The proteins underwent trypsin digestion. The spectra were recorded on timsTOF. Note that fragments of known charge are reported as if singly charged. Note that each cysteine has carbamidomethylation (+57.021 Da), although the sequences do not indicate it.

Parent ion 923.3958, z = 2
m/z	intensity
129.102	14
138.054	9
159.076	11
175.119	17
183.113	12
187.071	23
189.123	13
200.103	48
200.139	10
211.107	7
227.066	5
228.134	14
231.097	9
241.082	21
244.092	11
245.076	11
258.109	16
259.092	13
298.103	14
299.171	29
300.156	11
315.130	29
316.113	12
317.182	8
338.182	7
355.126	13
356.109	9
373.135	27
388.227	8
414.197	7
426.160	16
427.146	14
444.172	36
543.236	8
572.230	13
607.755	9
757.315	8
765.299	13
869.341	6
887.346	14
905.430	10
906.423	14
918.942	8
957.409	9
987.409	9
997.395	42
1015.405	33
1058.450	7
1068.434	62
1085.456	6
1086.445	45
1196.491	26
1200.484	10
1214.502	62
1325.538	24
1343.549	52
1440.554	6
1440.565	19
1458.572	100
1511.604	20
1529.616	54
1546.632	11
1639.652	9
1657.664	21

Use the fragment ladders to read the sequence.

The neutral mass calculated from the precursor m/z 923.3958 and charge 2+ is 1844.777 Da.

b ions: N-terminus first, starting mass one proton (1.007):
b2 259.092: +258.085 = tentatively E + E
b3 316.113: +57.021 = G
b4 373.135: +57.022 = G
b? 887.346: +514.211 = residues left unassigned
b? 1015.405: +128.059 = Q
b? 1086.445: +71.040 = A
b? 1214.502: +128.057 = Q
b? 1343.549: +129.047 = E
b? 1458.572: +115.023 = D
b? 1529.616: +71.044 = A
b? 1657.664: +128.048 = Q
Interval from the last b ion to the full peptide (MH+ less H2O): 170.11 = a gap, perhaps A + V, or G + L/I

These singly charged ions give only part of the sequence: <gap 258.085>GG<gap 514.211>QAQEDAQ<gap 170.11>.

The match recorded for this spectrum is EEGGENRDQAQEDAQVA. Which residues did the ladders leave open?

Gap 258.085 -> EE (258.085)
Gap 514.211 -> ENRD (514.214)
Gap 170.11 -> VA (170.106)
Peptide mass: 1844.777 Da (calculated).

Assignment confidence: high, 99%
Peak labels: 189.123 -> y2+, 317.182 -> y3+, 259.092 -> b2+, 316.113 -> b3+, 373.135 -> b4+, 887.346 -> b8+, 1015.405 -> b9+, 1086.445 -> b10+, 1214.502 -> b11+, 607.755 -> b11++, 1343.549 -> b12+, 1458.572 -> b13+, 1529.616 -> b14+, 1657.664 -> b15+, 299.171 -> y3-H2O+, 300.156 -> y3-NH3+, 241.082 -> b2-H2O+, 298.103 -> b3-H2O+, 355.126 -> b4-H2O+, 869.341 -> b8-H2O+, 997.395 -> b9-H2O+, 1068.434 -> b10-H2O+, 1196.491 -> b11-H2O+, 1325.538 -> b12-H2O+, 1440.565 -> b13-H2O+, 1511.604 -> b14-H2O+, 1639.652 -> b15-H2O+, 231.097 -> a2+, 987.409 -> a9+, 1058.450 -> a10+, 159.076 -> int. EG-CO, 187.071 -> int. EG, 200.103 -> int. QA, 200.139 -> int. QV-CO, 227.066 -> int. ED-H2O, 228.134 -> int. QV, 244.092 -> int. EN, 245.076 -> int. ED, 258.109 -> int. QE, 315.130 -> int. DQA, 414.197 -> int. DAQV, 444.172 -> int. AQED